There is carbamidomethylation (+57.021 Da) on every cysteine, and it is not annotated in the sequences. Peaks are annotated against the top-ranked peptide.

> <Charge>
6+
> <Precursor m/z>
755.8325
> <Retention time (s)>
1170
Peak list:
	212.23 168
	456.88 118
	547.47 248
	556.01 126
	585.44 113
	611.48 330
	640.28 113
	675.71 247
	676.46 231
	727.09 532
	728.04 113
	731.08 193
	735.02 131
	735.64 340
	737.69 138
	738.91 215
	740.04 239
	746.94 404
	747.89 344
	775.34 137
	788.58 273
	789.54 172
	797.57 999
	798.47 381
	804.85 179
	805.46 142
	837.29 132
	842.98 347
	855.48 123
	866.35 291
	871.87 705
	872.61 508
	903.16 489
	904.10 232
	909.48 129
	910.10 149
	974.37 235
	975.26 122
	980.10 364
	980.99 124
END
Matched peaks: y6 = 775.34 | y7 2+ = 456.88 | y10 2+ = 585.44 | y13 2+ = 727.09 | y21 3+ = 804.85 | y22 3+ = 842.98 | y23 3+ = 871.87 | y24 3+ = 909.48 | y26 3+ = 980.10 | b10 2+ = 547.47 | b11 2+ = 611.48 | b13 2+ = 740.04 | b14 2+ = 797.57 | b16 2+ = 903.16 | y15 2+ or b23 3+ = 855.48
Best match: HSQGLRDQGNQEQDPNISNGEEEEEKEPGEVGTHNDNQER
Chance of being right: 90%
Next best: none close
Modified residues: none
Formula: C179H277N61O78
Error: -1.6 ppm
Explained intensity: 48%
Cleavages seen: 12 of 39
Species: Homo sapiens
Neutral mass: 4528.951 Da

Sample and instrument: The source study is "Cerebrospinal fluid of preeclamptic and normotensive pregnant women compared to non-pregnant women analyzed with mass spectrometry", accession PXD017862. Species: Homo sapiens. Recorded for this sample: material: cerebrospinal fluid. The peptides result from digestion with trypsin. Mass spectrometer Orbitrap Fusion Lumos, fragmentation HCD. MS2 resolution: low (0.5 m/z tolerance).